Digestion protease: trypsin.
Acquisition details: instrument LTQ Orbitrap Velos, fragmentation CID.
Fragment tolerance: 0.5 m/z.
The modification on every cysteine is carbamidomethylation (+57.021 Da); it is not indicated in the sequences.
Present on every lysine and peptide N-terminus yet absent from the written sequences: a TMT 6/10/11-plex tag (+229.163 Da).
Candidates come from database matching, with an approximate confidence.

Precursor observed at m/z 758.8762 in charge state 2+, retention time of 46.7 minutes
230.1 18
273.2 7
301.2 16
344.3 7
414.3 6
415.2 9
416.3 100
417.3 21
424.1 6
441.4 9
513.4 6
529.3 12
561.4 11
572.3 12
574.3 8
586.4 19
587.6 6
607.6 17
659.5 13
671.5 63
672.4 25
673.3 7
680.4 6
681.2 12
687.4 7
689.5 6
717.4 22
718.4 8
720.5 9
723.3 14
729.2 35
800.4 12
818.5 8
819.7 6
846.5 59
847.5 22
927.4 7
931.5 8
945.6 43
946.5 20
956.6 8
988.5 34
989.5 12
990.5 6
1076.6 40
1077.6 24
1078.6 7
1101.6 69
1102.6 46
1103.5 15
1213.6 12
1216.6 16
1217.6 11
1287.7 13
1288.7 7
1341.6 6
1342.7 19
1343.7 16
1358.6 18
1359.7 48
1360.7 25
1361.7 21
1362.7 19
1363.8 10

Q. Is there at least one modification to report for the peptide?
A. Nope.

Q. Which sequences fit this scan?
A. ADLGMEVMHER, probability 0.99

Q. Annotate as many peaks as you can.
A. {"a1": 273.2, "b1": 301.2, "b2": 416.3, "b2 isotope": 417.3, "y3": 441.4, "b3": 529.3, "y4": 572.3, "b4": 586.4, "y5": 671.5, "y5 isotope": 672.4, "a5": 689.5, "b5": 717.4, "b5 isotope": 718.4, "y6": 800.4, "a6": 818.5, "b6": 846.5, "b6 isotope": 847.5, "y7": 931.5, "b7": 945.6, "b7 isotope": 946.5, "y8": 988.5, "y8 isotope": 989.5, "b8": 1076.6, "b8 isotope": 1077.6, "y9": 1101.6, "y9 isotope": 1102.6, "b9": 1213.6, "y10": 1216.6, "y10 isotope": 1217.6, "b10": 1342.7, "b10 isotope": 1343.7}

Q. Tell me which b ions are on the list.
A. b1, b2, b3, b4, b5, b6, b7, b8, b9 and b10.

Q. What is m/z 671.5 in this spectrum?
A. At m/z 671.5 the ion is y5, which denotes the last 5 residues (VMHER), charge 1+.